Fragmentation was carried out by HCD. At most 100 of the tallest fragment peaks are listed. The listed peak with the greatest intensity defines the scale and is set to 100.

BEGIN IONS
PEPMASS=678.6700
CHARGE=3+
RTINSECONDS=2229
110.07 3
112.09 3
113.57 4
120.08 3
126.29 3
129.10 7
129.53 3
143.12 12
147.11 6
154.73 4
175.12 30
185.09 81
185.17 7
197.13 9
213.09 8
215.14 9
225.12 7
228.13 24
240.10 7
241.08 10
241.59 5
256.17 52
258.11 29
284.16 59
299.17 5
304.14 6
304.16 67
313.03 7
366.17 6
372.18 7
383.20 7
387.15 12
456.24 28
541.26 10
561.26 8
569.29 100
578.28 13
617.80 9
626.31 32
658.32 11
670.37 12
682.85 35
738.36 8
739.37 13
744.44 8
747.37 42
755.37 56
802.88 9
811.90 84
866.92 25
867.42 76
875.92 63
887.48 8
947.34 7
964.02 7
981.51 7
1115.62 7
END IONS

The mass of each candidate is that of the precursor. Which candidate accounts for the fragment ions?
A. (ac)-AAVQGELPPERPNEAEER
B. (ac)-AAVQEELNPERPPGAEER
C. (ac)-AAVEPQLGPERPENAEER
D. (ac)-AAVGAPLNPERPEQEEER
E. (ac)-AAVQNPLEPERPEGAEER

The answer is B.

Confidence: 99%
Peak assignments:
569.29 y10++
811.90 y14++
185.09 b2
867.42 y15-NH3++
304.16 y2
875.92 y15++
284.16 b3
755.37 y7
256.17 a3
747.37 y13++
682.85 y12++
626.31 y11++
175.12 y1
258.11 internal QE
456.24 y8++
866.92 y15-H2O++
228.13 internal VQ
387.15 internal QEE
658.32 y6
541.26 b5
617.80 y11-NH3++
561.26 y5
383.20 internal PER
372.18 internal EEL
240.10 internal QE-H2O
299.17 internal AVQ
112.09 imm(R-NH3)